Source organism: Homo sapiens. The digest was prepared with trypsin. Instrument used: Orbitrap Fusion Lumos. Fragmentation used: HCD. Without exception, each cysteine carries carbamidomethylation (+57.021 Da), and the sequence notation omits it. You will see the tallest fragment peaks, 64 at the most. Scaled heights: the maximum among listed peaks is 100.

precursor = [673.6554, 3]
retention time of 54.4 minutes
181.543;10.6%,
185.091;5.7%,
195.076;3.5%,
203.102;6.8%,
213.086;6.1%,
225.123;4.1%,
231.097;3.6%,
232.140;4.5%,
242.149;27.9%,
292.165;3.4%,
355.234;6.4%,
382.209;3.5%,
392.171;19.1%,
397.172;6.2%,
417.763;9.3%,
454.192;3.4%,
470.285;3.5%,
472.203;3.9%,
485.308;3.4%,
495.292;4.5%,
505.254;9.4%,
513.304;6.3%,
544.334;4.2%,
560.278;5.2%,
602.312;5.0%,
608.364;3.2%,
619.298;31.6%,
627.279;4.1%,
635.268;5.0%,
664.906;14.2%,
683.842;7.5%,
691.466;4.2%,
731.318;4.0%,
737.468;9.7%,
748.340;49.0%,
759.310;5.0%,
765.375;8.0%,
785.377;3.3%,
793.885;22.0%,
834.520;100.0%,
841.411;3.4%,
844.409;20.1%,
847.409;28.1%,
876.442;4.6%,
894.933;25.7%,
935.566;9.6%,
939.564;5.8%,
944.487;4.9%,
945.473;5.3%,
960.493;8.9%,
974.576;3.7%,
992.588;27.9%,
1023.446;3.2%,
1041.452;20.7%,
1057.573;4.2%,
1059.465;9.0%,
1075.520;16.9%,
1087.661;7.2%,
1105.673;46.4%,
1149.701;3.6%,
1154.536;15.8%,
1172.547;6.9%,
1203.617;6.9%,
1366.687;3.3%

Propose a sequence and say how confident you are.
- ETTTGYYKDIVENICGR 0.99

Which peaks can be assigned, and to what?
203.102 (a2); 213.086 (b2-H2O); 231.097 (b2); 232.140 (y2); 292.165 (internal YK); 392.171 (y3); 472.203 (b5-H2O); 505.254 (y4); 602.312 (y10^2+); 619.298 (y5); 635.268 (b6-H2O); 683.842 (y11^2+); 731.318 (y6-NH3); 748.340 (y6); 765.375 (y12^2+); 785.377 (y13-NH3^2+); 793.885 (y13^2+); 844.409 (y14^2+); 847.409 (y7); 894.933 (y15^2+); 960.493 (y8); 1041.452 (b9-H2O); 1059.465 (b9); 1075.520 (y9); 1154.536 (b10-H2O); 1172.547 (b10); 1203.617 (y10); 1366.687 (y11)

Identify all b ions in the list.
b2, b9 and b10.

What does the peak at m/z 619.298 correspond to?
The ion observed at m/z 619.298 is y5. It represents the last 5 residues (NICGR), charge 1+.